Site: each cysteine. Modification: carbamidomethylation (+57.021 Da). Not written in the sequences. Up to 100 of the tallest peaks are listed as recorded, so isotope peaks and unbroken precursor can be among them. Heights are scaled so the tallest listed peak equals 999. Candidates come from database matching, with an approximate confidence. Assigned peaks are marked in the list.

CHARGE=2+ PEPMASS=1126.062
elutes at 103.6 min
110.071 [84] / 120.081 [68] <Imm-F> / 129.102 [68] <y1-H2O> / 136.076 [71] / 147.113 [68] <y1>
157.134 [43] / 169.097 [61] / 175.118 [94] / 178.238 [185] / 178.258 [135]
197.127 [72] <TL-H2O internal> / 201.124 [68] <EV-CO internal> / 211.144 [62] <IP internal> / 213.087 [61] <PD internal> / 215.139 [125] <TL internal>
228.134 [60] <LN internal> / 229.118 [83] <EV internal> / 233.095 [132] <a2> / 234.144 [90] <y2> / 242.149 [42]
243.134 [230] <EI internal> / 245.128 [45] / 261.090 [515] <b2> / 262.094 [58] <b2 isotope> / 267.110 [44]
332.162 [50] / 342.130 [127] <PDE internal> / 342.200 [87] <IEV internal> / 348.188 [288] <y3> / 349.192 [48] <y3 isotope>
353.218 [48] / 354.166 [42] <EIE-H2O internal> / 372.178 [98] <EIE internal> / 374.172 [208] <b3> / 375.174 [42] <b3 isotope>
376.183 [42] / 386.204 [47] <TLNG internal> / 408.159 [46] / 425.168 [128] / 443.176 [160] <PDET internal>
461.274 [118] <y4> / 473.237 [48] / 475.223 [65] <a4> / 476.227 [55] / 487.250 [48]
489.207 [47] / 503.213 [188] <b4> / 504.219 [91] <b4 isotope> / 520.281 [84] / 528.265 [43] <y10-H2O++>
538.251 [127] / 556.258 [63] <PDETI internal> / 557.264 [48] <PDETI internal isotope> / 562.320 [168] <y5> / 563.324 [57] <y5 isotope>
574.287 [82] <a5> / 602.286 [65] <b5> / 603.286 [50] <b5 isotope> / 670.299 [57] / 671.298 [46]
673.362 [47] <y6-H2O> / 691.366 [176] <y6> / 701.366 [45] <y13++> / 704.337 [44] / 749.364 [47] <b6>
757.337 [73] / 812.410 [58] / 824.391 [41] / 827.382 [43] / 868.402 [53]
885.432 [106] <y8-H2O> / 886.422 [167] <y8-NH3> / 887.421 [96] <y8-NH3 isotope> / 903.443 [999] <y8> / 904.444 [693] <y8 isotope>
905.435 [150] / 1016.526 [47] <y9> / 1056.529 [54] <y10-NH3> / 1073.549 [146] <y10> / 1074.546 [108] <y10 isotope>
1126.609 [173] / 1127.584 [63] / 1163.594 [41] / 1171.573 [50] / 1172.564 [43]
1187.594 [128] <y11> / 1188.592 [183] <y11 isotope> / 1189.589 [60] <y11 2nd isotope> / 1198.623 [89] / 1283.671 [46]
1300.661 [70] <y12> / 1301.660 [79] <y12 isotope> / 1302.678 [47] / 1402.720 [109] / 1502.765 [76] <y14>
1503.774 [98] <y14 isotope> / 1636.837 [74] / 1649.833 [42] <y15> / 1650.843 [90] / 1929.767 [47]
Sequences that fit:
1) MEIEVFTTLNGIPDETINSK: 99%
Modifications: none
Chemical formula: C98H159N23O35S
Calculated monoisotopic mass: 2250.1090 Da
Matched intensity: 71%

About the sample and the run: The sample is from Moorella thermoacetica ATCC 39073. Sample conditions: strain: ATCC 39073. The proteins underwent trypsin digestion. Instrument: Orbitrap Fusion Lumos (fragmentation by HCD).